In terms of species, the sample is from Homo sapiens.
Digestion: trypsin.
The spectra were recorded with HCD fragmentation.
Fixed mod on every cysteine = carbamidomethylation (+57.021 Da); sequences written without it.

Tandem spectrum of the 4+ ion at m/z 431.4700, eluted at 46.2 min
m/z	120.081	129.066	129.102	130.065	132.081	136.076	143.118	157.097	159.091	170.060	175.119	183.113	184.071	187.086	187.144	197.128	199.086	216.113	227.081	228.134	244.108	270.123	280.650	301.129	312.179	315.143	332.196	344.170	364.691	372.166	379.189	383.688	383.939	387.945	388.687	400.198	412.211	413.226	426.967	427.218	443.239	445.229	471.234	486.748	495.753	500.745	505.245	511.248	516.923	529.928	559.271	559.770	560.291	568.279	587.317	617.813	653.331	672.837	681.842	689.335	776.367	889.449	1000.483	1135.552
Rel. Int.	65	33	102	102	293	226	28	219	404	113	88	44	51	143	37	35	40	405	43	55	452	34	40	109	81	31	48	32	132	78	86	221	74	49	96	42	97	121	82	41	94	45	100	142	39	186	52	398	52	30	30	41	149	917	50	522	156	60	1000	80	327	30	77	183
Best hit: VGWGAVYTLSEFTHR
Est. probability: 99%
Formula: C80H115N21O22 | Calculated monoisotopic mass: 1721.8526 Da | From protein: Protein N-terminal glutamine amidohydrolase (NTAQ1, Q96HA8) | Protein positions: 185-199 | Protein's organism: Homo sapiens | Residues whose order the peaks leave open: V1-G2, W3-G4, V6-Y7
Peak identities: Imm-F (120.081), int GA (129.066), a2 (129.102), Imm-Y (136.076), b2 (157.097), Imm-W (159.091), y1 (175.119), int GW-CO (216.113), int GAV (228.134), int GW (244.108), y4++ (280.650), int GWG (301.129), y2 (312.179), int WGA (315.143), int GWGA (372.166), y6++ (388.687), b4 (400.198), y3 (413.226), precursor-H2O++++ (426.967), precursor-NH3++++ (427.218), a5 (443.239), y7++ (445.229), b5 (471.234), y8-H2O++ (486.748), y8++ (495.753), y4 (560.291), y9-H2O++ (568.279), y10-H2O++ (617.813), y11-H2O++ (653.331), y12-H2O++ (681.842), y5 (689.335), y6 (776.367), y7 (889.449), y9-H2O (1135.552)